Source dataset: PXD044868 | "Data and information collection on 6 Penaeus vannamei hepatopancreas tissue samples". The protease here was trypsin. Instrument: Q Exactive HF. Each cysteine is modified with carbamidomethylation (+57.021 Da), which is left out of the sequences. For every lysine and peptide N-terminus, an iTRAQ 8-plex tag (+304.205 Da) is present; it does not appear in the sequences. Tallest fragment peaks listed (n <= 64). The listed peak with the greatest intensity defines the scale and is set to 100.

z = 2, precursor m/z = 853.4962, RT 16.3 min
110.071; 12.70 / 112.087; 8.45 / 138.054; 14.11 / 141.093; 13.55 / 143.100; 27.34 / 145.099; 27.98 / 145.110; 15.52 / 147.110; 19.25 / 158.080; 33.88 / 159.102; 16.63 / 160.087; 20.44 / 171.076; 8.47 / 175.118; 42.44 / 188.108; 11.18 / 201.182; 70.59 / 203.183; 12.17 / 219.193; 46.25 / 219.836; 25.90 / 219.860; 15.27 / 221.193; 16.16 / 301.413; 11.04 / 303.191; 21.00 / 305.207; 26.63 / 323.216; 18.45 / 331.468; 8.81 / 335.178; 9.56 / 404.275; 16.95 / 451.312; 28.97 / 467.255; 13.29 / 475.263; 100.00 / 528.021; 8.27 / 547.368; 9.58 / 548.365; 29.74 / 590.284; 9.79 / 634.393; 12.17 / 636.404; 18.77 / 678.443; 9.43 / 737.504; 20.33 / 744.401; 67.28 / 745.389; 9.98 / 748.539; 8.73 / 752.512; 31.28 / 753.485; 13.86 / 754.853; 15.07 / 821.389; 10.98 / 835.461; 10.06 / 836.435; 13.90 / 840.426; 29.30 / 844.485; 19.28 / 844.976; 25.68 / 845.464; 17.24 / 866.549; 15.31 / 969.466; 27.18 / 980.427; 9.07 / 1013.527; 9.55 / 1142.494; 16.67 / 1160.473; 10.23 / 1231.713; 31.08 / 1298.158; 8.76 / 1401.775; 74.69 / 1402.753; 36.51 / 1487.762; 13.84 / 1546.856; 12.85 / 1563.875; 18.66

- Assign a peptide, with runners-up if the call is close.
  KEHLDTAQR
Assignment confidence: very high

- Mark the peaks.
  - 110.071: Imm-H
- 112.087: Imm-R-NH3
- 175.118: y1
- 305.207: cleaved tag
- 475.263: y4
- 590.284: y5
- 737.504: b1
- 840.426: y7
- 844.485: precursor-H2O++
- 844.976: precursor-NH3++
- 866.549: b2
- 969.466: y8
- 1231.713: b5